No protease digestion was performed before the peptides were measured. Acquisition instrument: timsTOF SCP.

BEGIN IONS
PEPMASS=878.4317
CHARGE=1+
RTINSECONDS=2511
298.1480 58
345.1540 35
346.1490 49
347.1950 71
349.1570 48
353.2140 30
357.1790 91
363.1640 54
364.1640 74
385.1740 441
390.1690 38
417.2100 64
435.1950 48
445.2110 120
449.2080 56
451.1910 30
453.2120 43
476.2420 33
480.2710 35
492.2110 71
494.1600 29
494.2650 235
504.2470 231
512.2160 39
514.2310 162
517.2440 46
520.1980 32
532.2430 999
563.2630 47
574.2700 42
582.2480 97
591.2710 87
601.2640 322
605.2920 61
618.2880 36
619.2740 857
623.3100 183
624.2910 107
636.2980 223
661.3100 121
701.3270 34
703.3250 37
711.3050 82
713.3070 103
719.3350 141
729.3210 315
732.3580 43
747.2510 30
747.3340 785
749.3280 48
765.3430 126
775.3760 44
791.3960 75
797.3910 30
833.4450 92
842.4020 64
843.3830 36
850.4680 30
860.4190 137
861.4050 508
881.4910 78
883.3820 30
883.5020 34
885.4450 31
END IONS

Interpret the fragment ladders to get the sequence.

The neutral mass is 877.424 Da for the 1+ precursor at m/z 878.4317.

y ladder as read from the C-terminus, with water plus a proton (19.018) as the base:
y? 347.1950: +328.1772 = an unresolved gap
y? 494.2650: +147.0700 = F
y? 623.3100: +129.0450 = E
y? 791.3960: +168.0860 = a gap that could be A + P
Step from the last y ion to MH+: 87.04 = S

b series, N-terminal end first, starting from the mass of a proton (1.007):
b? 385.1740: +384.1667 = an unresolved gap
b? 532.2430: +147.0690 = F
b? 619.2740: +87.0310 = S
b? 747.3340: +128.0600 = Q
End of the b ladder to MH+ - H2O: 113.09 = L/I

Result: S<168.0860>EFSQL, incomplete where a mass is shown. Leu and Ile weigh the same, so both are written L.

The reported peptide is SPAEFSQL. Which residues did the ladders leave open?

PA weighs 168.090, for the gap of 168.0860.
Calculated mass 877.418 Da; observed 877.424 Da.

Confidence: 99%
Identified fragments: {"y3": 347.1950, "y4": 494.2650, "y5": 623.3100, "y7": 791.3960, "b4": 385.1740, "b5": 532.2430, "b6": 619.2740, "b7": 747.3340, "y5-H2O": 605.2920, "b5-H2O": 514.2310, "b6-H2O": 601.2640, "b7-H2O": 729.3210, "a4": 357.1790, "a5": 504.2470, "a7": 719.3350, "parent-H2O": 860.4190, "parent-NH3": 861.4050, "internal FSQ-H2O": 345.1540, "internal FSQ": 363.1640, "internal AEFS": 435.1950, "internal PAEF": 445.2110, "internal EFSQ": 492.2110}